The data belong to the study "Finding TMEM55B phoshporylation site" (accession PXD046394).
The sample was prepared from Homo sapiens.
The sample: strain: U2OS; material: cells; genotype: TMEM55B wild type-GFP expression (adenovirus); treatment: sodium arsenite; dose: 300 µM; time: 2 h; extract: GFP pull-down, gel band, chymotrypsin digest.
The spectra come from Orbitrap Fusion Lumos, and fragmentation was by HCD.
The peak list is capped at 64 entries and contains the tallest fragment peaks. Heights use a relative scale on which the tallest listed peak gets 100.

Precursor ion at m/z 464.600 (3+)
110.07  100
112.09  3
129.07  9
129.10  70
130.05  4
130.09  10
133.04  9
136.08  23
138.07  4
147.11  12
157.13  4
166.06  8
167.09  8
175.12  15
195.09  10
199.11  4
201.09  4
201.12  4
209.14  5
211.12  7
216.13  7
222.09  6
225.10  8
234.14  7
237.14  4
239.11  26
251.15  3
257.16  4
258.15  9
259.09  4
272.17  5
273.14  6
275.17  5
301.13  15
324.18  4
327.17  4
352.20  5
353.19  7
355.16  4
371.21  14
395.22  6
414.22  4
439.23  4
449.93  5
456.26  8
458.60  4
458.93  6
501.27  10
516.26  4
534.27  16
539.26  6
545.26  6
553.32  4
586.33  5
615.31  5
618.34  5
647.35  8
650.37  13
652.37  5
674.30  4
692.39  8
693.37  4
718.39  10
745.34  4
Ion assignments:
175.12,y1
456.26,y4
618.34,y12++
586.33,b6
439.23,y4-NH3
692.39,y6-NH3
395.22,y7-NH3++
211.12,b2-NH3
234.14,b5-H2O++
458.60,precursor-H2O+++
458.93,precursor-NH3+++
112.09,imm R-NH3
ID: RAVSATPPRPPSR, strong
Formula: C59H102N22O17
Calculated mass: 1390.7793 Da
Matched intensity: 13%
Bond coverage: 4 of 12
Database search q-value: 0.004
From protein: Dual E2 ubiquitin-conjugating enzyme/E3 ubiquitin-protein ligase BIRC6 (BIRC6, Q9NR09)